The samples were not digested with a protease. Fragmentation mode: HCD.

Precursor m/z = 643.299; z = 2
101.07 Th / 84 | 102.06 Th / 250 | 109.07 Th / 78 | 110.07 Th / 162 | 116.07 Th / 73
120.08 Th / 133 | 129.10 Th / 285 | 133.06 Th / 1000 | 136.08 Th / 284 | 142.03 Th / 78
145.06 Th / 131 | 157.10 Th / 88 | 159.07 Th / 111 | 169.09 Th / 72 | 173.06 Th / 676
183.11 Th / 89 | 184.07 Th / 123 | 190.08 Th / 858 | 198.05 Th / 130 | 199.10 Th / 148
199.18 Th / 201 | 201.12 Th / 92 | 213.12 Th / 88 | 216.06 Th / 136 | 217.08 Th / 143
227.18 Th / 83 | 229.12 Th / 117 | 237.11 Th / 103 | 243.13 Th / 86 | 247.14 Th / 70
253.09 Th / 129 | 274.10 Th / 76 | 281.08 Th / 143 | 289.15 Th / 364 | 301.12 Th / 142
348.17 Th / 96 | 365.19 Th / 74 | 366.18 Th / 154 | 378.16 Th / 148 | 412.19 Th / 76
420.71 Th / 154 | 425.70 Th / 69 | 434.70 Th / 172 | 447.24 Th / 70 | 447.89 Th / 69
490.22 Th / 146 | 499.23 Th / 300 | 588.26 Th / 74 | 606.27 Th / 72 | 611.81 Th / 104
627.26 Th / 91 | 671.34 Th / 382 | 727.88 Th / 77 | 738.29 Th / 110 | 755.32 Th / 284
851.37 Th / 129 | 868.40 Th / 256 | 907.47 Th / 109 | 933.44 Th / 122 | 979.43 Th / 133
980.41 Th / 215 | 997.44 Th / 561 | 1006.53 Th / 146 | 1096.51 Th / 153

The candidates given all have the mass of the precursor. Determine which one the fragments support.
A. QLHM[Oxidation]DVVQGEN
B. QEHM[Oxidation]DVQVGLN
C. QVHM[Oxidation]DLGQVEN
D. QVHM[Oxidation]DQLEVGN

QVHM[Oxidation]DQLEVGN, option D. Per candidate, the matched b and y ions number 1 for A, 1 for B, 3 for C and 12 for D.

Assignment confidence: near certain, 99%
Annotated peaks: 101.07 = a1; 102.06 = Imm-E; 110.07 = Imm-H; 129.10 = internal VG-CO; 133.06 = y1; 157.10 = internal VG; 173.06 = y2-NH3; 190.08 = y2; 201.12 = internal EV-CO; 229.12 = internal EV; 243.13 = internal LE; 289.15 = y3; 348.17 = b3-NH3; 365.19 = b3; 378.16 = b6²⁺; 425.70 = b7-H2O²⁺; 434.70 = b7²⁺; 490.22 = b8-H2O²⁺; 499.23 = b8²⁺; 627.26 = b5; 738.29 = b6-NH3; 755.32 = b6; 851.37 = b7-NH3; 868.40 = b7; 933.44 = b8-CH4SO; 979.43 = b8-H2O; 980.41 = b8-NH3; 997.44 = b8; 1096.51 = b9